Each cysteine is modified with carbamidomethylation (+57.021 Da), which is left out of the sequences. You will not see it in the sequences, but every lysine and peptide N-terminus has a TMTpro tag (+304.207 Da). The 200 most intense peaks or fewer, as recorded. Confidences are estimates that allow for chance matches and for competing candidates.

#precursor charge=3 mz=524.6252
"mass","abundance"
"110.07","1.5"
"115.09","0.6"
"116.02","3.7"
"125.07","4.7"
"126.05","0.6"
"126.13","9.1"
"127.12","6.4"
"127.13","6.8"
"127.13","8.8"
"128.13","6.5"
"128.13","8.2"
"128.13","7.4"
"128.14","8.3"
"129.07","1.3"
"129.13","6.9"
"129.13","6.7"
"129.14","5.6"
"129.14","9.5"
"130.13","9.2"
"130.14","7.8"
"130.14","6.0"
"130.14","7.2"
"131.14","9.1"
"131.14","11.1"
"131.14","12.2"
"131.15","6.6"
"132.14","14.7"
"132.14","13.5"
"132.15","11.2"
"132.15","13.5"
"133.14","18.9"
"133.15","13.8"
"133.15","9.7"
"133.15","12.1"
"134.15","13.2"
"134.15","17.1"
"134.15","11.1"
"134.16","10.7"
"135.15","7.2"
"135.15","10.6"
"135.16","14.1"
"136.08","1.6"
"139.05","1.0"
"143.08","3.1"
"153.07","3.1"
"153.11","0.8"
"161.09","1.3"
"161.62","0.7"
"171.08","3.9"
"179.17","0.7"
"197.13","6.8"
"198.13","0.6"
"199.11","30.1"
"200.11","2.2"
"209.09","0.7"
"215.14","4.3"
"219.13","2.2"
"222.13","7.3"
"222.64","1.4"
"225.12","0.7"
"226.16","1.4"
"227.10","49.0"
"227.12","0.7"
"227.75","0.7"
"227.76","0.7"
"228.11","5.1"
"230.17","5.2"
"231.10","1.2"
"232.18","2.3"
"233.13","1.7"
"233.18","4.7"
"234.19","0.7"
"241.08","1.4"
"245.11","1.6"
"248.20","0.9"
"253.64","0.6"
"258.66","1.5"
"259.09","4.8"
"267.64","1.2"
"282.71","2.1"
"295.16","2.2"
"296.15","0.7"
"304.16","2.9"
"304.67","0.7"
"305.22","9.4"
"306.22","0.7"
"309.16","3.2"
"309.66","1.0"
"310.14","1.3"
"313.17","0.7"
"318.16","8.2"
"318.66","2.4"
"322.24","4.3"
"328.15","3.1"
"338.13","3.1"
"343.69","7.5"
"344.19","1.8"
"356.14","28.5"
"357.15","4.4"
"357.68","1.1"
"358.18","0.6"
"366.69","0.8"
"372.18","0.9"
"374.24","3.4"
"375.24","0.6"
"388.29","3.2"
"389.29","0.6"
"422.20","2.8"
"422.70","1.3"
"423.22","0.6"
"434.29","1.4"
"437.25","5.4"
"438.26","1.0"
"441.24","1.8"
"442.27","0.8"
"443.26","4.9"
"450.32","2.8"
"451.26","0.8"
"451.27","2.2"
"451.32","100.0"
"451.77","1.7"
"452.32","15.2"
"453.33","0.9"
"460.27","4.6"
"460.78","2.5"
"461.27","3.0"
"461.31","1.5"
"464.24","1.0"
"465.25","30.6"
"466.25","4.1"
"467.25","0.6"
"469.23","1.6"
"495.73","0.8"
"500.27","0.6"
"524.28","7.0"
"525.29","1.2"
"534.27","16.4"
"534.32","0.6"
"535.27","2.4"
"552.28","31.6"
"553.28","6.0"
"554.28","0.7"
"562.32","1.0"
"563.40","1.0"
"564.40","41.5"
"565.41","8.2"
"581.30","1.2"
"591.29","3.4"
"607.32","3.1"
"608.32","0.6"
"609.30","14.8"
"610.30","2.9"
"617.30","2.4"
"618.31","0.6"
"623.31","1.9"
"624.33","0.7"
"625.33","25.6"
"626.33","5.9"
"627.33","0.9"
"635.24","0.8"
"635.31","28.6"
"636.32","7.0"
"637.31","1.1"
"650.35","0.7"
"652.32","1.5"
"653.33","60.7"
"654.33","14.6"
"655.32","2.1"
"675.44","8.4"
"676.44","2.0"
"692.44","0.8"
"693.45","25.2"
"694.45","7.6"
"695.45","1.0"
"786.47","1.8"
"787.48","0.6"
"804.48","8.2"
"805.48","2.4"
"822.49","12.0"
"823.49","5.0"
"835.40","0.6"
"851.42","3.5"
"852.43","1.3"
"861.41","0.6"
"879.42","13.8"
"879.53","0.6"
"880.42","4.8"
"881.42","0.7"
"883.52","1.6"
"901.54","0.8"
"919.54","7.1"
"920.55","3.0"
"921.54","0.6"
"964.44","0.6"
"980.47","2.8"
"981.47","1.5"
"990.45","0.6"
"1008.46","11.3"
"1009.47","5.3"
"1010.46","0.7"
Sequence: CSTPEEIK
Probability correct: 0.99
Intensity explained: 84%
Protein: Destrin (DSTN, P60981)
Location: 23-30
Protein's organism: Homo sapiens
Observed mass: 1570.854 Da
Residues the ladder does not order: none
Peaks accounted for: 451.32 y1; 653.33 b3; 227.10 internal PE; 564.40 y2; 552.28 b2; 465.25 b1; 199.11 internal TP; 635.31 b3-H2O; 356.14 internal PEE; 625.33 a3; 693.45 y3; 133.14 tag reporter; 134.15 tag reporter; 534.27 b2-H2O; 452.32 y1 13C; 132.14 tag reporter; 654.33 b3 13C; 135.16 tag reporter; 879.42 b5; 133.15 tag reporter; 132.14 tag reporter; 132.15 tag reporter; 134.15 tag reporter; 131.14 tag reporter; 133.15 tag reporter; 822.49 y4; 1008.46 b6; 132.15 tag reporter; 134.15 tag reporter; 131.14 tag reporter; 134.16 tag reporter; 135.15 tag reporter; 133.15 tag reporter; 129.14 tag reporter; 305.22 tag ion; 130.13 tag reporter; 131.14 tag reporter; 126.13 tag reporter; 127.13 tag reporter; 675.44 y3-H2O; 128.14 tag reporter; 804.48 y4-H2O; 128.13 tag reporter; 565.41 y2 13C; 130.14 tag reporter; 694.45 y3 13C; 128.13 tag reporter; 135.15 tag reporter; 130.14 tag reporter; 919.54 y5; 636.32 b3-H2O 13C; 129.13 tag reporter; 127.13 tag reporter; 129.13 tag reporter; 131.15 tag reporter; 128.13 tag reporter; 127.12 tag reporter; 553.28 b2 13C; 130.14 tag reporter; 626.33 a3 13C; 129.14 tag reporter; 437.25 a1; 1009.47 b6 13C; 823.49 y4 13C; 880.42 b5 13C; 259.09 internal EE; 460.27 y5^2+; 357.15 internal PEE 13C; 466.25 b1 13C; 851.42 a5; 328.15 internal TPE; 338.13 internal PEE-H2O; 920.55 y5 13C; 980.47 a6; 460.78 y5^2+ 13C; 805.48 y4-H2O 13C; 535.27 b2-H2O 13C; 200.11 internal TP 13C; 451.27 y5-H2O^2+; 282.71 y2^2+; 676.44 y3-H2O 13C; 451.77 y5-H2O^2+ 13C; 469.23 internal PEEI; 981.47 a6 13C; 241.08 internal EE-H2O; 226.16 y1^2+; 434.29 y1-NH3; 852.43 a5 13C; 310.14 internal TPE-H2O; 231.10 internal EE-CO; 438.26 a1 13C; 695.45 y3 13C2; 453.33 y1 13C2; 372.18 internal EEI; 901.54 y5-H2O; 881.42 b5 13C2; 554.28 b2 13C2; 306.22 tag ion 13C; 209.09 internal PE-H2O; 990.45 b6-H2O; 921.54 y5 13C2; 861.41 b5-H2O

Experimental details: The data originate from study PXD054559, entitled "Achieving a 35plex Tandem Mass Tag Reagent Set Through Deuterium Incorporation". Material from Homo sapiens was analysed. Experimental condition: material: cells. Proteolysis was carried out with trypsin. Precursors were fragmented using HCD.